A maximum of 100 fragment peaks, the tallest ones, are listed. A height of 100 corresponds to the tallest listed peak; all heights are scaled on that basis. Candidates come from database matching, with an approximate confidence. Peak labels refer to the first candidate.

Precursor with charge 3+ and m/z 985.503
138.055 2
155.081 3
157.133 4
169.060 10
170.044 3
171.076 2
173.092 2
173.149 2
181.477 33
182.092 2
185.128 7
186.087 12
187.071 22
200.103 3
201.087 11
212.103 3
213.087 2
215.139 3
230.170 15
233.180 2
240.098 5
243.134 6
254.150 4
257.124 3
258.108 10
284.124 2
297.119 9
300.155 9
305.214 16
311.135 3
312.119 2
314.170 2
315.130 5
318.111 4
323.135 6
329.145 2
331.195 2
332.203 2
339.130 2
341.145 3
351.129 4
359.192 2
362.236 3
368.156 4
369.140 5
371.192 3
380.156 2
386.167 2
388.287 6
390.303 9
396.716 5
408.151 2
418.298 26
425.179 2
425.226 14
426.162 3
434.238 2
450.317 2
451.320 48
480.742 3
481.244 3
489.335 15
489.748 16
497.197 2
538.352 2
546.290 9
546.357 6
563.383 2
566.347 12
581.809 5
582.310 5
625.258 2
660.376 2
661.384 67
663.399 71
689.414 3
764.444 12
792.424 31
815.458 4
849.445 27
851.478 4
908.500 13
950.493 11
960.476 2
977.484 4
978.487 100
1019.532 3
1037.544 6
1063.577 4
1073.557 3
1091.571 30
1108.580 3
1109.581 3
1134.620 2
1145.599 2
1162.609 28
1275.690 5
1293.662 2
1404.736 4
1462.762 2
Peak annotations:
y(1) 451.320
y(2) 566.347
y(3) 663.399
y(3)++ 332.203
y(4) 764.444
y(5) 851.478
y(6) 908.500
y(7) 1037.544
y(8) 1108.580
y(10) 1293.662
b(1) 418.298
b(2) 489.335
b(3) 546.357
b(4) 661.384
b(5) 792.424
b(6) 849.445
b(7) 978.487
b(8) 1091.571
b(9) 1162.609
b(10) 1275.690
b(11) 1404.736
y(7)-H2O 1019.532
b(7)-H2O 960.476
b(8)-H2O 1073.557
a(1) 390.303
a(7) 950.493
a(8) 1063.577
a(9) 1134.620
int. LA-CO 157.133
int. GE-H2O 169.060
int. AE-CO 173.092
int. LA 185.128
int. GQ 186.087
int. GE 187.071
int. QA 200.103
int. AE 201.087
int. PD 213.087
int. EL-CO 215.139
int. EGA-H2O 240.098
int. EL 243.134
int. GQA 257.124
int. EGA 258.108
int. EGQ-H2O 297.119
int. GEL 300.155
int. QAE-H2O 311.135
int. ELA 314.170
int. EGQ 315.130
int. MGE 318.111
int. QAE 329.145
int. GELA 371.192
int. AEGQ 386.167
tag ion 305.214
y(8) isotope 1109.581
Leading candidate: [+304.2071]-LAGDMGELALEGAEGQAEGSTPDK[+304.2071]
P(correct): 0.99
PTMs: a TMTpro tag on the N-terminus and a TMTpro tag on K24
Matched intensity: 77%
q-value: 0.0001
Observed mass: 2953.487 Da
Residues whose order the peaks leave open: G12-E14, G15-Q16

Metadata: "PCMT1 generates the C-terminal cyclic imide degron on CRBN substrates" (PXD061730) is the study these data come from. Species listed for the study: Homo sapiens and Mus musculus. Enzyme used for proteolysis: trypsin. Fragmentation: HCD; instrument: Orbitrap Eclipse.